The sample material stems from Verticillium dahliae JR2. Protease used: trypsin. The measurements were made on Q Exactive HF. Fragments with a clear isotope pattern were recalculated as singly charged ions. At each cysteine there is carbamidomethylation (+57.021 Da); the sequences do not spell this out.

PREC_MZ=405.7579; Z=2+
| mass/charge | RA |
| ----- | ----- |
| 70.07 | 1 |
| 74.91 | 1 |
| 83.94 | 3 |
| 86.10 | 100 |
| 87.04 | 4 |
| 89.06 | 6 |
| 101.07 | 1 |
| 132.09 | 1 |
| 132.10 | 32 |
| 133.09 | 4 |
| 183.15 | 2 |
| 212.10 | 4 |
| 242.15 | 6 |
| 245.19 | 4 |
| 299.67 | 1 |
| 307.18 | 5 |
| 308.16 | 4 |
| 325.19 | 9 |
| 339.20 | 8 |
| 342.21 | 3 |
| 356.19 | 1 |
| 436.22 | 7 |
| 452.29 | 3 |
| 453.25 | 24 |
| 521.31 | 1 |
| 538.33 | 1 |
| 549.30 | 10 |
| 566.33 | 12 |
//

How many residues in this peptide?
7 residues.

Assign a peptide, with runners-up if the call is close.
NPLQLLL
Confidence in the match: confident, 98%

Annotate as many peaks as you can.
ion	m/z
P immonium	70.07
L/I immonium	86.10
Q immonium	101.07
y1	132.10
b2	212.10
LQ internal	242.15
y2	245.19
b3-H2O	307.18
b3-NH3	308.16
b3	325.19
PLQ internal	339.20
b4-NH3	436.22
PLQL internal	452.29
b4	453.25
a5	538.33
b5-NH3	549.30
b5	566.33

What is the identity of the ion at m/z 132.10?
The peak at m/z 132.10 comes from y1, that is, the last residue (L), charge 1+.

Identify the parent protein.
Acetyltransferase component of pyruvate dehydrogenase complex (BJF96_g5500, A0A366Q4P0), residues 452 to 458.

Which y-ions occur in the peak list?
y1 and y2.

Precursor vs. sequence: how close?
With a calculated m/z of 405.7578, the error comes to +0.2 ppm.